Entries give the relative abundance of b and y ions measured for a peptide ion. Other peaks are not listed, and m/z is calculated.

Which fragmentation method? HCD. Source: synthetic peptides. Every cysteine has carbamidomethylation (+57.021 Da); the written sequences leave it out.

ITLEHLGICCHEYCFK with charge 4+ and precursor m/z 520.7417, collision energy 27
(147.1128 3) y1,
(215.1390 14) b2,
(294.1812 1) y2,
(454.2119 2) y3,
(541.9003 18) y12³⁺,
(584.9146 10) y13³⁺,
(594.3246 3) b5,
(602.2227 6) y8²⁺,
(617.2752 4) y4,
(622.6093 40) y14³⁺,
(656.2918 100) y15³⁺,
(687.2754 24) y10²⁺,
(743.8174 14) y11²⁺,
(746.3178 5) y5,
(812.3469 13) y12²⁺,
(876.8682 10) y13²⁺,
(883.3767 2) y6

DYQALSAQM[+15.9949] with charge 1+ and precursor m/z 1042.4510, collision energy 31
(166.0532 15) y1,
(279.0975 16) b2,
(294.1118 49) y2,
(365.1489 21) y3,
(407.1561 79) b3,
(452.1810 24) y4,
(478.1932 100) b4,
(565.2650 8) y5,
(591.2773 20) b5,
(678.3093 8) b6

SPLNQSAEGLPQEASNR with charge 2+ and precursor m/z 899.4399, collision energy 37
(175.1190 11) y1,
(185.0921 26) b2,
(289.1619 4) y2,
(298.1761 17) b3,
(376.1939 9) y3,
(412.2191 19) b4,
(447.2310 25) y4,
(540.2776 9) b5,
(576.2736 9) y5,
(704.3322 4) y6,
(801.3849 100) y7,
(884.4108 1) b9,
(914.4690 9) y8,
(971.4905 49) y9,
(1100.5331 29) y10,
(1171.5702 33) y11,
(1258.6022 54) y12,
(1386.6608 13) y13,
(1500.7037 19) y14,
(1613.7878 6) y15

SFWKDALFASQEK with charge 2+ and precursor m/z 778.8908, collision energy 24
(421.1870 14) b3,
(491.2460 29) y4,
(562.2831 14) y5,
(568.8010 29) y10²⁺,
(661.8406 100) y11²⁺,
(664.3090 14) b5,
(709.3515 43) y6,
(735.3461 29) b6,
(822.4356 29) y7,
(848.4301 29) b7,
(893.4727 29) y8,
(1008.4996 100) y9,
(1136.5946 43) y10